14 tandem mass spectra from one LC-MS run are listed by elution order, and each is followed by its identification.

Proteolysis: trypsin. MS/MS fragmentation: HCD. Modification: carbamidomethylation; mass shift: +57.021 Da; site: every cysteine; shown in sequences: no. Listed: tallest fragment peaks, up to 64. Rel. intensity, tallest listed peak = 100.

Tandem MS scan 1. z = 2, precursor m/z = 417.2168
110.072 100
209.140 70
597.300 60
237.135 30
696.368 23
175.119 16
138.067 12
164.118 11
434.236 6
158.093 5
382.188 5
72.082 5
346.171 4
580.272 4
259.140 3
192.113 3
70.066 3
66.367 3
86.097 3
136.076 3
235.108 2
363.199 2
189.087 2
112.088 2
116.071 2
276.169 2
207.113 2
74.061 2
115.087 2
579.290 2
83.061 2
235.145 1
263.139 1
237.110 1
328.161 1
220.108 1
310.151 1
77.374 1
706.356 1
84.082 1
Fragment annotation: 175.12 y1+ +R, 276.17 y2+ +T, 363.20 y3+ +S, 434.24 y4+ +A, 597.30 y5+ +Y, 696.37 y6+ +V, 237.14 b2+ +HV, 158.09 y1-NH3+, 259.14 y2-NH3+, 346.17 y3-NH3+, 579.29 y5-H2O+, 580.27 y5-NH3+, 382.19 b3-H2O+, 209.14 a2+, 189.09 int ST, 207.11 int YA-CO, 235.11 int YA, 235.15 int VY-CO, 263.14 int VY, 72.08 imm V, 74.06 imm T, 110.07 imm H, 112.09 imm R-NH3, 136.08 imm Y
Peptide: HVYASTR - 99%

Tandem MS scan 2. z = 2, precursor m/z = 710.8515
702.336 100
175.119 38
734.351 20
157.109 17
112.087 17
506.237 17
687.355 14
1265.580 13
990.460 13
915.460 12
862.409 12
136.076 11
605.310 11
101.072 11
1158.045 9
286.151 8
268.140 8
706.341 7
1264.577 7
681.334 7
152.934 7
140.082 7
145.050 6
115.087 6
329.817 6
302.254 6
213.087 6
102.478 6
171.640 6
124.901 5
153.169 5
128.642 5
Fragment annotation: 175.12 y1+ +R, 687.36 y5+, 915.46 y7+ +VE, 1264.58 y10+ +GYE, 506.24 b4+, 605.31 b5+ +V, 734.35 b6+ +E, 862.41 b7+ +Q, 990.46 b8+ +Q, 157.11 y1-H2O+, 286.15 y2-NH3+, 702.34 precursor-NH3++, 101.07 imm Q, 112.09 imm R-NH3, 136.08 imm Y
Peptide: RGYEVEQQQQR - 99%

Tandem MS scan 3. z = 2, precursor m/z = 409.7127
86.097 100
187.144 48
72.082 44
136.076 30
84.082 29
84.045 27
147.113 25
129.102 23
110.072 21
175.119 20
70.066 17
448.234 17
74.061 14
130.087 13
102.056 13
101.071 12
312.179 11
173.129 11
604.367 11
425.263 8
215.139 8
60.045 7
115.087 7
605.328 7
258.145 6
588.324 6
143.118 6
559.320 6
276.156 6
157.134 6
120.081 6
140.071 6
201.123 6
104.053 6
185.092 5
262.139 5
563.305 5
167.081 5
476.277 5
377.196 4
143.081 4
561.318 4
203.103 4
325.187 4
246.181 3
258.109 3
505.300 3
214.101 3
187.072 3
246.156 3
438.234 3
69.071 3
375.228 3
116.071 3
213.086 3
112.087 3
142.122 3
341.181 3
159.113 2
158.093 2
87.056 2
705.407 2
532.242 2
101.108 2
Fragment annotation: 175.12 y1+ +R, 246.16 y2+ +A, 377.20 y3+ +M, 448.23 y4+ +A, 561.32 y5+ +I, 187.07 b2+ +EG, 258.11 b3+ +A, 158.09 y1-NH3+, 102.06 a1+, 84.05 imm E-H2O, 86.10 imm L/I, 104.05 imm M, 112.09 imm R-NH3
Peptide: EGAIAMAR - 99%

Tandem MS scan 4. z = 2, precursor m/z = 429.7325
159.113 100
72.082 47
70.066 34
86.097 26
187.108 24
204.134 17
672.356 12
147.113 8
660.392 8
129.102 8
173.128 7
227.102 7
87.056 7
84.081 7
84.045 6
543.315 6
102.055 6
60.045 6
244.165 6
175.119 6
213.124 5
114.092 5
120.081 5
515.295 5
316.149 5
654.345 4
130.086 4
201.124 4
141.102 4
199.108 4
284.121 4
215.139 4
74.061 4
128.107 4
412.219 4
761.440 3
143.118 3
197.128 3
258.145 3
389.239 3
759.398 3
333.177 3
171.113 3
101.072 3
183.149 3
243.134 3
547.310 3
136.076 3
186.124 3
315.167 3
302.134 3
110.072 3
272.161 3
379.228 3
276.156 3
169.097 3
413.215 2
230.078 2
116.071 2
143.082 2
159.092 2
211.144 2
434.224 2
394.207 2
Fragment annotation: 147.11 y1+ +K, 204.13 y2+ +G, 333.18 y3+ +E, 543.32 y5+ +LP, 272.16 y5++, 672.36 y6+ +E, 187.11 b2+ +SV, 316.15 b3+ +E, 129.10 y1-H2O+, 130.09 y1-NH3+, 186.12 y2-H2O+, 315.17 y3-H2O+, 412.22 y4-H2O+, 654.35 y6-H2O+, 169.10 b2-H2O+, 60.05 a1+, 159.11 a2+, 183.15 int LP-CO, 199.11 int PE-CO, 211.14 int LP, 215.14 int EL-CO, 227.10 int PE, 243.13 int EL, 70.07 imm P, 72.08 imm V, 84.05 imm E-H2O, 84.08 imm K-NH3, 86.10 imm L/I, 102.06 imm E
Peptide: SVELPEGK - 95%

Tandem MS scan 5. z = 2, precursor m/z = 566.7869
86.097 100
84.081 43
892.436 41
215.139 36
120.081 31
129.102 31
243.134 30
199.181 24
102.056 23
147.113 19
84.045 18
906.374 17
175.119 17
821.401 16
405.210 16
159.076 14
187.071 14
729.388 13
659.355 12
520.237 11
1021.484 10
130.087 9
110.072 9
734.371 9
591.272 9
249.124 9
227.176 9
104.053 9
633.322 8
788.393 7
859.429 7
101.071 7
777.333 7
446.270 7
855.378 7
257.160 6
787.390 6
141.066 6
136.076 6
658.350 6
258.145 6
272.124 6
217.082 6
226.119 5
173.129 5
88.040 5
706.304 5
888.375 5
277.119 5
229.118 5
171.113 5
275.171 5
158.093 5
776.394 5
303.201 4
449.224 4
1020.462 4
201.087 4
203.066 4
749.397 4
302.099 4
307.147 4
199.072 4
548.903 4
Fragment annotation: 147.11 y1+ +K, 275.17 y2+ +Q, 129.10 y1-H2O+, 130.09 y1-NH3+, 257.16 y2-H2O+, 258.15 y2-NH3+, 226.12 b2-H2O+, 84.05 imm E-H2O, 84.08 imm K-NH3, 86.10 imm L/I, 88.04 imm D, 101.07 imm Q, 102.06 imm E
Peptide: KDEGIWEQK - 90%
Probable co-eluting peptide: LEASTIDTER, 2+, precursor 567.79. Ions: 175.12 y1+, 243.13 b2+, 405.21 y3+, 520.24 y4+, 633.32 y5+, 734.37 y6+, 821.40 y7+, 892.44 y8+, 1021.48 y9+

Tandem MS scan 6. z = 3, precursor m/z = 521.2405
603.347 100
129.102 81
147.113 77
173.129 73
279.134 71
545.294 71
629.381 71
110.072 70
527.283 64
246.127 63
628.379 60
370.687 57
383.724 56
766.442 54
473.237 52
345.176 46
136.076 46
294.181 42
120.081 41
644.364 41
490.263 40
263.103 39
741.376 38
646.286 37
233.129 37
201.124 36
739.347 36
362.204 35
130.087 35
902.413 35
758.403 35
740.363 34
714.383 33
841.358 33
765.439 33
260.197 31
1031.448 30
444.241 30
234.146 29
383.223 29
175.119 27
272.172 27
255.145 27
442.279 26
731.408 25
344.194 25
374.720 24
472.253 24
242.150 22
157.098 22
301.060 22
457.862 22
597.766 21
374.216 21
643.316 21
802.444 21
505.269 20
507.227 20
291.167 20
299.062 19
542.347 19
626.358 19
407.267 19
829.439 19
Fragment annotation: 175.12 y1+ +R, 272.17 y2+ +P, 739.35 y6+, 902.41 y7+ +Y, 1031.45 y8+ +E, 597.77 y9++ +Y, 646.29 y10++ +P, 157.10 b2+ +VG, 255.15 y2-NH3+, 507.23 y8-H2O++, 129.10 a2+, 110.07 imm H, 136.08 imm Y
Peptide: VGNPYEYSHENPR - 99%
Probable co-eluting peptide: KSEVTVNAQLQQSK, 3+, precursor 520.62. Ions: 147.11 y1+, 234.15 y2+, 345.18 b3+, 362.20 y3+, 490.26 y4+, 545.29 b5+, 603.35 y5+, 644.36 b6+, 731.41 y6+, 758.40 b7+, 802.44 y7+, 829.44 b8+

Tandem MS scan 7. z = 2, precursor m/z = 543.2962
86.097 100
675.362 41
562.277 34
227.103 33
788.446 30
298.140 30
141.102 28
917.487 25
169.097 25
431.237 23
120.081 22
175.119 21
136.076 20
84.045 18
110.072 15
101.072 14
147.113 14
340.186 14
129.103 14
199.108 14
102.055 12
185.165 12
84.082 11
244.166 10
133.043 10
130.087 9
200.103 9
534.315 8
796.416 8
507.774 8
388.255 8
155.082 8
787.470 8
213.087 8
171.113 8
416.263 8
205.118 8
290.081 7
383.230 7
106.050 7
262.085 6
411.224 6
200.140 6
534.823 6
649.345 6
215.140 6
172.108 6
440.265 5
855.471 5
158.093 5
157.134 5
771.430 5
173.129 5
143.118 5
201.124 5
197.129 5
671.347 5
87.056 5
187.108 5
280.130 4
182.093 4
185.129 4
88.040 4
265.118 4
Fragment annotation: 175.12 y1+ +R, 431.24 y4+ +GAQ, 562.28 y5+ +M, 675.36 y6+ +L, 788.45 y7+ +I, 917.49 y8+ +E, 507.77 y9++ +P, 169.10 b2+ +AP, 298.14 b3+ +E, 411.22 b4+ +I, 158.09 y1-NH3+, 280.13 b3-H2O+, 141.10 a2+, 383.23 a4+, 172.11 int AQ-CO, 199.11 int PE-CO, 200.10 int AQ, 227.10 int PE, 340.19 int PEI, 84.05 imm E-H2O, 86.10 imm L/I, 101.07 imm Q, 102.06 imm E
Peptide: APEILMGAQR - 99%

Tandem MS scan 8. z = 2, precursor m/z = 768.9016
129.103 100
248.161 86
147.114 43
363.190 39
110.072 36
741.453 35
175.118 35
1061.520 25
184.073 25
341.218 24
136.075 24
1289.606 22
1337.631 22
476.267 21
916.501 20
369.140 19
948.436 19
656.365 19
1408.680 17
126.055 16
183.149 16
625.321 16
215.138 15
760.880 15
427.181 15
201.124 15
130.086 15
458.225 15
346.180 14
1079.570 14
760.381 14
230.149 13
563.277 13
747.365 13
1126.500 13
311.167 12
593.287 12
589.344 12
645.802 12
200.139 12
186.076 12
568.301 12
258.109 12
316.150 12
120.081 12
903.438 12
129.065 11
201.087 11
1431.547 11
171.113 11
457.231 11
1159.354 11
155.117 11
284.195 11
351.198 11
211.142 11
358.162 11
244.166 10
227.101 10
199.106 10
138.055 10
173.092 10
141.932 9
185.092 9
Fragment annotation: 147.11 y1+ +K, 248.16 y2+ +T, 363.19 y3+ +D, 476.27 y4+ +I, 916.50 y8+, 1079.57 y9+ +Y, 1408.68 y12+ +AEE, 200.14 b2+ +KA, 458.23 b4+ +EE, 948.44 b8+, 1061.52 b9+ +L, 129.10 y1-H2O+, 130.09 y1-NH3+, 230.15 y2-H2O+, 311.17 b3-H2O+, 760.38 precursor-NH3++, 136.08 imm Y, 760.88 precursor-NH3++ isotope
Peptide: KAEEYAQQLIDTK - 99%

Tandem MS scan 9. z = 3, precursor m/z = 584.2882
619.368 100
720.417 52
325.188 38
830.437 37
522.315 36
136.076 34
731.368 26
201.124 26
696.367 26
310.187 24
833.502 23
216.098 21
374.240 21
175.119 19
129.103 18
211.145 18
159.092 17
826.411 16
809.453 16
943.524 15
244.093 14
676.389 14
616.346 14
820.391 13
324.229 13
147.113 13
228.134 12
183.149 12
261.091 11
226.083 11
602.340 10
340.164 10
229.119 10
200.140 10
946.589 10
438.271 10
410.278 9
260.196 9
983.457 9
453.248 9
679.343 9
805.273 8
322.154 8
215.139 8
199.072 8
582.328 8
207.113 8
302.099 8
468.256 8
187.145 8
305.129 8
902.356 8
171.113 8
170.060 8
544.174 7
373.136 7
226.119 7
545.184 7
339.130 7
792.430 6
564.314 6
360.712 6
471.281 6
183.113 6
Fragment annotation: 175.12 y1+ +R, 522.32 y4+ +PLH, 619.37 y5+ +P, 310.19 y5++, 720.42 y6+ +T, 360.71 y6++, 833.50 y7+ +I, 946.59 y8+ +L, 244.09 b2+ +NE, 373.14 b3+ +E, 545.18 b5+ +GD, 805.27 b7+ +ME, 602.34 y5-NH3+, 226.08 b2-H2O+, 216.10 a2+, 302.10 int EGD
Peptide: NEEGDMELITPPLHR - 99%

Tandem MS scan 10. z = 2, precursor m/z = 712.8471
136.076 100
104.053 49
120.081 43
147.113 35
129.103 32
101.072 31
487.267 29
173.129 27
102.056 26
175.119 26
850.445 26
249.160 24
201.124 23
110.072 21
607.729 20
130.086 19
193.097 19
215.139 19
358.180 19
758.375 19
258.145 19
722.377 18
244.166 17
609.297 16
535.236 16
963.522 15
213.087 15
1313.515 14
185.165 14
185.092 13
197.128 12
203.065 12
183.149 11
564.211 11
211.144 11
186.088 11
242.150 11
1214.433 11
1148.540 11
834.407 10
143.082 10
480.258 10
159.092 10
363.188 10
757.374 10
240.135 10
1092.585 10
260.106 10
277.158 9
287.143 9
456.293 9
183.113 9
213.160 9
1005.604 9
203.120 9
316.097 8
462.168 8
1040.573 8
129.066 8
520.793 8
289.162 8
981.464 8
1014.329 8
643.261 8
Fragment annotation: 175.12 y1+ +R, 480.26 y4+ +AAY, 609.30 y5+ +E, 722.38 y6+ +L, 850.45 y7+ +Q, 963.52 y8+ +L, 203.07 b2+ +DS, 462.17 b4+ +MQ, 316.10 b3-H2O+, 101.07 imm Q, 102.06 imm E, 104.05 imm M, 136.08 imm Y
Peptide: DSMQLQLEAAYR - 99%

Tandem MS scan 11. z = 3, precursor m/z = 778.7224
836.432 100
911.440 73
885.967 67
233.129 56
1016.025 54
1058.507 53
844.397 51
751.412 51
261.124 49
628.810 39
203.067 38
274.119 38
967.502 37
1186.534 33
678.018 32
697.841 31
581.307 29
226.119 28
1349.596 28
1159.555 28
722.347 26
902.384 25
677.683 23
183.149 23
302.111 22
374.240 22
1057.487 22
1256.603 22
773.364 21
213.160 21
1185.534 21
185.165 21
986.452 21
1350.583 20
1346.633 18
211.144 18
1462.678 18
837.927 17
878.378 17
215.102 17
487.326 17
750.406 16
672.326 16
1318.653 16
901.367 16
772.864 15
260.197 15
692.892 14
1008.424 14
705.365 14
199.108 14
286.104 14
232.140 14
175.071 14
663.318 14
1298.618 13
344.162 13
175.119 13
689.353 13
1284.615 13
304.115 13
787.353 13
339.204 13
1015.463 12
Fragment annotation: 260.20 y2+ +IK, 374.24 y3+ +N, 487.33 y4+ +I, 692.89 y12++, 750.41 y13++ +D, 836.43 y15++ +GD, 885.97 y16++ +V, 967.50 y17++ +Y, 1016.03 y18++ +P, 677.68 y18+++, 203.07 b2+ +SD, 304.12 b3+ +T, 286.10 b3-H2O+, 175.07 a2+, 678.02 y18+++ isotope
Peptide: SDTPYVGDDSSRPVEIEINIK - 99%

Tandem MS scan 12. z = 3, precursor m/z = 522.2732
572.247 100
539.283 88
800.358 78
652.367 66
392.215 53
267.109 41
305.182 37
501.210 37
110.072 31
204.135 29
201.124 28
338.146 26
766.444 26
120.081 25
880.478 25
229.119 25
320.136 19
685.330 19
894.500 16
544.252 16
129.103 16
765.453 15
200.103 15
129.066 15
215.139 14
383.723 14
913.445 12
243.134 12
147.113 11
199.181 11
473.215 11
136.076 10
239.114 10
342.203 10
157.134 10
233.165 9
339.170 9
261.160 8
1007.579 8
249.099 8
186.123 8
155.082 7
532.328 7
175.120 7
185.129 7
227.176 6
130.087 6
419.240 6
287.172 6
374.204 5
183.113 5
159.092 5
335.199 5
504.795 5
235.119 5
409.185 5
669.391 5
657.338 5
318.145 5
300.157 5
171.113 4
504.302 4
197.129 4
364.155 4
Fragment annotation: 147.11 y1+ +K, 204.14 y2+ +G, 305.18 y3+ +T, 392.22 y4+ +S, 539.28 y5+ +F, 652.37 y6+ +L, 765.45 y7+ +I, 880.48 y8+ +D, 267.11 b2+ +HE, 338.15 b3+ +A, 501.21 b4+ +Y, 572.25 b5+ +A, 685.33 b6+ +I, 800.36 b7+ +D, 913.45 b8+ +I, 129.10 y1-H2O+, 130.09 y1-NH3+, 186.12 y2-H2O+, 287.17 y3-H2O+, 374.20 y4-H2O+, 249.10 b2-H2O+, 320.14 b3-H2O+, 239.11 a2+, 473.22 a4+, 544.25 a5+, 657.34 a6+, 157.13 int AI-CO, 185.13 int AI, 199.18 int IL-CO, 201.12 int ID-CO, 227.18 int IL, 229.12 int ID, 233.17 int LF-CO, 261.16 int LF, 300.16 int AID, 342.20 int IDI, 110.07 imm H, 120.08 imm F, 136.08 imm Y
Peptide: HEAYAIDILFSTGK - 99%

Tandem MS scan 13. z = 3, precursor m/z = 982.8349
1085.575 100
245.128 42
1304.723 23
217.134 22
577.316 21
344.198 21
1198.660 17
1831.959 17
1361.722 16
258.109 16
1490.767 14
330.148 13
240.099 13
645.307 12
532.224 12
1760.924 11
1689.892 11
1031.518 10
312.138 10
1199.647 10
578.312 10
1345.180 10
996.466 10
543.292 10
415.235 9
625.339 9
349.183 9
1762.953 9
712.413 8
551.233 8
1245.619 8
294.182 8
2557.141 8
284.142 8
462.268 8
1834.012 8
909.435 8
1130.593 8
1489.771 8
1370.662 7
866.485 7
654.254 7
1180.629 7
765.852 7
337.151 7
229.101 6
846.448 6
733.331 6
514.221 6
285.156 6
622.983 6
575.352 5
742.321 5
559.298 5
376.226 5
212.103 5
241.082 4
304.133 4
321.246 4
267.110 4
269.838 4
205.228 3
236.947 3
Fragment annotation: 349.18 y3+ +SSR, 462.27 y4+ +L, 575.35 y5+ +I, 712.41 y6+ +H, 1085.58 y9+ +PFE, 543.29 y9++, 1198.66 y10+ +I, 1361.72 y11+ +Y, 1489.77 y12+ +Q, 1689.89 y14+ +SL, 1760.92 y15+ +A, 1831.96 y16+ +A, 1180.63 y21++, 258.11 b2+ +EQ, 245.13 y2-NH3+, 240.10 b2-H2O+, 241.08 b2-NH3+, 337.15 b3-H2O+, 229.10 int PM, 267.11 int EH, 285.16 int NVA, 304.13 int TMA, 312.14 int PMT-H2O, 330.15 int PMT, 532.22 int PMTMA, 645.31 int PMTMAI, 1490.77 y12+ isotope
Peptide: EQPMTMAINVAASLQYIPFEHILSSR - 99%

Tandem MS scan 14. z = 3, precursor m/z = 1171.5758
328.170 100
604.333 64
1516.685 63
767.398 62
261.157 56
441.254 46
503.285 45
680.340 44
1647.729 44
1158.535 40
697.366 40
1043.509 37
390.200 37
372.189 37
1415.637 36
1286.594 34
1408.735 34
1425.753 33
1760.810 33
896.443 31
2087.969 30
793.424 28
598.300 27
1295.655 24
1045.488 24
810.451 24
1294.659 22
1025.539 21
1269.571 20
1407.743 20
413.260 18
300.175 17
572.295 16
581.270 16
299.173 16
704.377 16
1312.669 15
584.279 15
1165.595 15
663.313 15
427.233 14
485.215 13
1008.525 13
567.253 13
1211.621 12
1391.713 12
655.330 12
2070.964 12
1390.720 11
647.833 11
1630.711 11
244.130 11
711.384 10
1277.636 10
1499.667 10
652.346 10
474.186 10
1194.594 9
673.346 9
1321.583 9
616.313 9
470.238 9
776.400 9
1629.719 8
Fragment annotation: 261.16 y2+ +NK, 390.20 y3+ +E, 503.29 y4+ +L, 604.33 y5+ +T, 767.40 y6+ +Y, 896.44 y7+ +E, 1043.51 y8+ +F, 1158.54 y9+ +D, 1286.59 y10+ +Q, 1415.64 y11+ +E, 1516.69 y12+ +T, 1647.73 y13+ +M, 1760.81 y14+ +L, 2087.97 y17+ +PMV, 299.17 b3+ +INA, 427.23 b4+ +Q, 598.30 b6+ +GN, 697.37 b7+ +V, 810.45 b8+ +L, 1025.54 b10+ +SQ, 1211.62 b11+ +W, 1312.67 b12+ +T, 1425.75 b13+ +L, 244.13 y2-NH3+, 372.19 y3-H2O+, 1269.57 y10-NH3+, 1499.67 y12-NH3+, 1629.72 y13-H2O+, 1630.71 y13-NH3+, 2070.96 y17-NH3+, 581.27 b6-NH3+, 680.34 b7-NH3+, 793.42 b8-NH3+, 1194.59 b11-NH3+, 1294.66 b12-H2O+, 1407.74 b13-H2O+, 1408.74 b13-NH3+, 328.17 int PMV, 441.25 int LPMV, 474.19 int TEQD, 572.30 int PMVLM, 673.35 int PMVLMT, 1295.66 b12-H2O+ isotope
Peptide: INAQGNVLSQWTLPMVLMTEQDFEYTLENK - 99%